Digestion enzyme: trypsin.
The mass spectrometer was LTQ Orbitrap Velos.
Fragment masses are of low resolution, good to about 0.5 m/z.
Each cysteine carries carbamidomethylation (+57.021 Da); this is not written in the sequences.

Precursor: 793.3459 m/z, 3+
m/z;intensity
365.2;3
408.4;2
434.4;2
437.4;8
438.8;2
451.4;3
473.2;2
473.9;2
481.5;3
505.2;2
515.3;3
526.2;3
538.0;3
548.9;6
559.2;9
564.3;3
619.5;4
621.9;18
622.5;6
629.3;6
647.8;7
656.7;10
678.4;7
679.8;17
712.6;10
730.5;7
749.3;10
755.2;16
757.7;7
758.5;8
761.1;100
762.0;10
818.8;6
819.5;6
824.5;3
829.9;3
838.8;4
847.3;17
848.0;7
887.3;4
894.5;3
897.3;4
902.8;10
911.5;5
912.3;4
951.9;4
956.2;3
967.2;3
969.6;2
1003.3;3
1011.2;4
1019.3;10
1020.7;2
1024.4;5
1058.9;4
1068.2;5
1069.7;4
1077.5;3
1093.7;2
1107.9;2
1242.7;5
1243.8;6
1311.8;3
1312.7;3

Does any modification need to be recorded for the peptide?
Yes. Mods: phosphorylation on S10.

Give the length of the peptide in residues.
The peptide is 20 residues long.

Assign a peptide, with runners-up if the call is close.
GWSQEGPVKS[Phospho]PAECREEHSK [98%]

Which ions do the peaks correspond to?
y5 at 629.3, y10 at 1242.7, y10²⁺ at 621.9, y18³⁺ at 712.6, b9 at 969.6, y11-H3PO4²⁺ at 656.7, y15-H3PO4²⁺ at 847.3, y16-H3PO4²⁺ at 911.5, y18-H3PO4²⁺ at 1019.3, y18-H3PO4³⁺ at 679.8, precursor-H3PO4³⁺ at 761.1

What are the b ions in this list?
b9.

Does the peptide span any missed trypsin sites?
Yes, 2: after K9 and R15.

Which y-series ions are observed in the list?
y5, y10 and y18.